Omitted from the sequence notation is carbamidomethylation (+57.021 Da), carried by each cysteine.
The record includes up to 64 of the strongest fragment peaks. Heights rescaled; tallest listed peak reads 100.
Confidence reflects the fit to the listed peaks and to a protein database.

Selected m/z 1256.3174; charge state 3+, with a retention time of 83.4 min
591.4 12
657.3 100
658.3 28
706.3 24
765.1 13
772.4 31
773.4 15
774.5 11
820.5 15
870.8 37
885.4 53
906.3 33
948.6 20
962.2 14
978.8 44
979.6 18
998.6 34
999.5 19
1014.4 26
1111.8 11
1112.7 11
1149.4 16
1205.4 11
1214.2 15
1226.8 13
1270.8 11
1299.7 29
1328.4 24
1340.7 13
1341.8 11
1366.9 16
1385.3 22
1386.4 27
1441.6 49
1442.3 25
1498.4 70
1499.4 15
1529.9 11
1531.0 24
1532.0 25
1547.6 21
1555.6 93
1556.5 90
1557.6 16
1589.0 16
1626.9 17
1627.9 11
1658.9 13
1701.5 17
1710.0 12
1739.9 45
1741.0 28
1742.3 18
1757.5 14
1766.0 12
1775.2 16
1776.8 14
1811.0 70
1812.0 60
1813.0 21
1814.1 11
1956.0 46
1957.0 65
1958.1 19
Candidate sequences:
- VHQILDNKPGYVYVLAPN(deam)STSENDIILDPQVDAK [0.25]
- VHQILDN(deam)KPGYVYVLAPNSTSENDIILDPQVDAK [0.25]
- VHQILDNKPGYVYVLAPNSTSEN(deam)DIILDPQVDAK [0.10]
Positional isomers that this scan does not fully resolve.
Neutral mass: 3765.930 Da
Assignments (first sequence): 657.3 is y6 | 1555.6 is b28^2+ | 1498.4 is b27^2+ | 1811.0 is b16 or b33^2+ | 1957.0 is y18 | 885.4 is y8 | 1441.6 is b26^2+ | 1739.9 is b15 | 978.8 is y18^2+ | 870.8 is b15^2+ | 998.6 is y9 | 906.3 is b16^2+ | 772.4 is y7 | 658.3 is y6 M+1 | 1741.0 is b15 M+1 | 1014.4 is y19^2+ | 706.3 is b6 | 1385.3 is b25^2+ | 948.6 is b8 | 1958.1 is y18 M+1 | 999.5 is y9 M+1 | 1626.9 is b14 | 1149.4 is b21^2+ | 1589.0 is y29^2+ | 773.4 is y7 M+1 | 1214.2 is b22^2+ | 820.5 is b7 | 1340.7 is y12 | 591.4 is b5 | 1766.0 is y32^2+ | 1627.9 is b14 M+1 | 1111.8 is y21-18^2+ or y10 | 1341.8 is y12 M+1

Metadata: The study's record names Mesomycoplasma hyopneumoniae 232 and Mycoplasma feriruminatoris. Experimental condition: strain: 232; material: cells; medium: Hayflick medium without glucose with 0.5% sodium pyruvate; time: 48 h growth. Enzyme used for proteolysis: trypsin. Fragmentation by CID; spectra measured on LTQ Orbitrap Velos. MS2 resolution: low (0.5 m/z tolerance).